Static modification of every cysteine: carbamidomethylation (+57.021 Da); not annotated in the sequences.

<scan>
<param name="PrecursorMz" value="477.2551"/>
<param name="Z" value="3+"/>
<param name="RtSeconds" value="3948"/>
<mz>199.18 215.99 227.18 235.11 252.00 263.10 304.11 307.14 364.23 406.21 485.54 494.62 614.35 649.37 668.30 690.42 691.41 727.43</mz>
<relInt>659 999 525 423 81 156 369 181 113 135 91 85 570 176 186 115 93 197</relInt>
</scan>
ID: ILHGDLIDFVCK (99%)
Mods: only the fixed ones | Formula: C65H104N16O18S | Calculated mass: 1428.7435 Da | Matched intensity: 38% | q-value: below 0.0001 | Neutral mass: 1428.743 Da | Residues the ladder does not order: G4-L6, D8-F9, C11-K12
Peak labels:
ion	m/z
a2	199.18
b2	227.18
y2	307.14
b3	364.23
y3	406.21
b6	649.37
y5	668.30

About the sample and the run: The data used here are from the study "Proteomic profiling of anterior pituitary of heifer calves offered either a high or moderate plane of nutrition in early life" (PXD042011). Sample species: Bos taurus. Frozen pituitary tissue was bead-homogenised and the protein extracted, then digested with the PreOmics iST kit. Label-free LC-MS/MS used an M-Class UPLC coupled to a Q Exactive HF-X in random order. Proteins were quantified with MaxQuant. Sample conditions: material: anterior pituitary; time: 21 weeks of age. Proteins were digested with trypsin. Fragmented by HCD.